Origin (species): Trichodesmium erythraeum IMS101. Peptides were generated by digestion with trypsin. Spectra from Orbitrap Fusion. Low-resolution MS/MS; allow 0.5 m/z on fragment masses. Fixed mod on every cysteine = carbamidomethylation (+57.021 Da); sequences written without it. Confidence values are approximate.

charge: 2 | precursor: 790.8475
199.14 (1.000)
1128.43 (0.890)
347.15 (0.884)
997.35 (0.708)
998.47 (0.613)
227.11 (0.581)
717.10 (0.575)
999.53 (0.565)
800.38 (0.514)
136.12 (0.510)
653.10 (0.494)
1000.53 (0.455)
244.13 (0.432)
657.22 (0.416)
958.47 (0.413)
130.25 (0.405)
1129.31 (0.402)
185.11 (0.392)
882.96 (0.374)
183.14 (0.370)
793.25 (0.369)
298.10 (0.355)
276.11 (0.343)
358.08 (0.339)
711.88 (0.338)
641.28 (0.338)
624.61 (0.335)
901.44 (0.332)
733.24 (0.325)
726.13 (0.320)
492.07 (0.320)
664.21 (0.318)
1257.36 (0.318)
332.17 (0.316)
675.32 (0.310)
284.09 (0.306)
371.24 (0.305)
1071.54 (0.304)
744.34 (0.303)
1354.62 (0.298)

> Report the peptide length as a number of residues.
Peptide length = 14 residues.

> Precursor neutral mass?
1579.680 Da; that is (m/z − 1.00728) times 2.

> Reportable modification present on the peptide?
No, there is none to report.

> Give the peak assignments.
347.15,y3 +GDR
664.21,y6 +SDD
793.25,y7 +E
997.35,y9 +GF
1128.43,y10 +M
1257.36,y11 +E
1354.62,y12 +P
227.11,b2 +IL
641.28,b6
199.14,a2
1129.31,y10 isotope

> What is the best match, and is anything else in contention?
- ILPEMGFESDDGDR	high

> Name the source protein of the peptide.
ABC transporter related (Tery_3394, Q10Z29), residues 143 to 156.

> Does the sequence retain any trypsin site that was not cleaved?
The peptide contains none.

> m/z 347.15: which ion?
For m/z 347.15, the assignment is y3: the last 3 residues (GDR), charge 1+.